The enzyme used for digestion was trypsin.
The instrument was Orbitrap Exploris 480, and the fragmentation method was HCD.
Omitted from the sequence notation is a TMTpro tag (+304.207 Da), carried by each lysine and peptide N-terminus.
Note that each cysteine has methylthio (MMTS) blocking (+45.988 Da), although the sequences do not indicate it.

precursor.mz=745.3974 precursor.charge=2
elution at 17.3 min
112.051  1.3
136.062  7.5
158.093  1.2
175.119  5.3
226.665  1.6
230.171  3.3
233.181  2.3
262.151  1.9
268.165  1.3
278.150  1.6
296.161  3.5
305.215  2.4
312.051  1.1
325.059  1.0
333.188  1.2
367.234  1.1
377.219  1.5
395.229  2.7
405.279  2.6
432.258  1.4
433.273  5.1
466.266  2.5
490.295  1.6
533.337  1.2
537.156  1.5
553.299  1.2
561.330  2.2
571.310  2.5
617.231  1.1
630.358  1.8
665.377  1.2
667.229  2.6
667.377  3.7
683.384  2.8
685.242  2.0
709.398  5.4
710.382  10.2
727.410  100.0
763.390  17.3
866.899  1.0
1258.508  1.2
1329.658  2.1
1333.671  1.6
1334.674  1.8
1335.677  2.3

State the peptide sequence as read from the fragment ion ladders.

In neutral form, the 2+ precursor at m/z 745.3974 has a mass of 1488.780 Da.

y series, C-terminal residue first, counted from water plus a proton (19.018):
y1 175.119: +156.101 = R
y2 262.151: +87.032 = S
y3 333.188: +71.037 = A
y4 432.258: +99.070 = V
y6 630.358: +198.100 = maybe P + T; order not shown
y7 727.410: +97.052 = P
MH+ minus the last y ion: 762.38 = unidentified residues

The b series goes from the N-terminus, and its starting value is a proton (1.007):
b1 433.273: +432.266 = Q with the terminal +304.21
b2 490.295: +57.022 = G
b3 561.330: +71.035 = A
b5 763.390: +202.060 = maybe A + M, or D + S; order not shown

These singly charged ions give only part of the sequence: QGA<202.060>P<198.100>VASR.

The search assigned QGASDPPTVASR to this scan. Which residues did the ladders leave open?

The gap of 202.060 is SD, calculated 202.059.
The gap of 198.100 is PT, calculated 198.100.
The peptide's calculated mass is 1488.786 Da.

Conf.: secure
Peak annotations: 158.093 y1-17, 175.119 y1, 262.151 y2, 278.150 int(PPT-18), 296.161 int(PPT), 305.215 tag ion, 333.188 y3, 395.229 int(PPTV), 405.279 a1, 432.258 y4, 433.273 b1, 466.266 int(PPTVA), 490.295 b2, 533.337 a3, 553.299 int(PPTVAS), 561.330 b3, 630.358 y6, 709.398 y7-18, 710.382 y7-17, 727.410 y7, 763.390 b5